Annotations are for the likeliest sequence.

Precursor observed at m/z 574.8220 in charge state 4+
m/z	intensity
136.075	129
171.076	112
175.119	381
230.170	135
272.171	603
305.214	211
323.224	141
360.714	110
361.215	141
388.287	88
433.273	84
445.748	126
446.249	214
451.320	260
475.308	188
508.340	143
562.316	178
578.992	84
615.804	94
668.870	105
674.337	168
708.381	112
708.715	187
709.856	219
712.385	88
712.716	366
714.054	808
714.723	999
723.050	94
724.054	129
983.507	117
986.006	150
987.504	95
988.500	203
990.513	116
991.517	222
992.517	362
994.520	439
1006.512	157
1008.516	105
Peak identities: y1 175.119, y6^2 475.308, y9^2 668.870, y9^3 446.249, y12^3 578.992, b1 433.273, b2 562.316, b8^2 674.337, b9^2 709.856, whole tag 305.214
Putative peptide: [+304.2071]-QELEREEEALASK[+304.2071]R
Estimated probability: 90%
Theoretical neutral mass: 2295.2680 Da
Precursor error: -3.9 ppm
Share of listed intensity explained: 21%
Bonds covered: 6 of 13
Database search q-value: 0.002
Source protein: Smoothelin (SMTN, P53814)
Residues: 40-53
Organism: Homo sapiens
Order taken from the database: L3-R5, L10-K13

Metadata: Species sampled: Homo sapiens. Enzyme: trypsin. Fragmentation was carried out by HCD, with Orbitrap Exploris 480 as the instrument.